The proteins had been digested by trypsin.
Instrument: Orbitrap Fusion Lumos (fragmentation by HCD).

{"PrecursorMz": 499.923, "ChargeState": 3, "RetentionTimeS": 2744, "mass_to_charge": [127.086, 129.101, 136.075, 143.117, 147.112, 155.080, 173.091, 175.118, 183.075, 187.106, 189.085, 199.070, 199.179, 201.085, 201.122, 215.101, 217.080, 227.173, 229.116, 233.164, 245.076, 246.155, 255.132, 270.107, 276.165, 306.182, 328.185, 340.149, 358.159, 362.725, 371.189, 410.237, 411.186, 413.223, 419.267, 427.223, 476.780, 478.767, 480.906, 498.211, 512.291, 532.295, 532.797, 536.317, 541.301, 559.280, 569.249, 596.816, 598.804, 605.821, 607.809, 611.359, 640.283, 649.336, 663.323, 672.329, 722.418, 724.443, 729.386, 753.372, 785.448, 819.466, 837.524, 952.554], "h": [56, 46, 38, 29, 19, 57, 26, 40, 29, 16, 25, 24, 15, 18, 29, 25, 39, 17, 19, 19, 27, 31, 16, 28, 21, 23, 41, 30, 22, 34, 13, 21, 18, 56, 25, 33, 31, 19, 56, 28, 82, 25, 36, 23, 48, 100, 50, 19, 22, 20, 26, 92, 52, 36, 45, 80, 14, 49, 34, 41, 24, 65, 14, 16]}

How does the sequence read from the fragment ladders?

For precursor m/z 499.923 and charge 3+: neutral mass 1496.747 Da.

y series, C-terminal residue first, counted from water plus a proton (19.018):
y1 175.118: +156.100 = R
y2 276.165: +101.047 = T
y3 413.223: +137.058 = H
y4 512.291: +99.068 = V
y5 611.359: +99.068 = V
y6 724.443: +113.084 = L/I
y7 837.524: +113.081 = L/I
y8 952.554: +115.030 = D
What is left from the last y ion to MH+: 545.20 = an open gap

Combined: [gap 545.20]DLLVVHTR. These steps give only the mass of each gap. Mass does not tell L from I, so L stands for either.

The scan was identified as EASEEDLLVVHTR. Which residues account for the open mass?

545.20 Da is EASEE, whose residues add up to 545.197.
Total: 1496.747 Da calculated, 1496.747 Da from the precursor.

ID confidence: 99%
Annotated peaks: 175.12 -> y1 +R, 276.17 -> y2 +T, 413.22 -> y3 +H, 512.29 -> y4 +V, 611.36 -> y5 +V, 306.18 -> y5++, 724.44 -> y6 +L, 362.73 -> y6++, 837.52 -> y7 +L, 419.27 -> y7++, 952.55 -> y8 +D, 476.78 -> y8++, 541.30 -> y9++ +E, 605.82 -> y10++ +E, 649.34 -> y11++ +S, 201.09 -> b2 +EA, 532.30 -> y9-H2O++, 596.82 -> y10-H2O++, 183.08 -> b2-H2O, 270.11 -> b3-H2O, 173.09 -> a2, 340.15 -> internal-EDL-H2O, 358.16 -> internal-EDL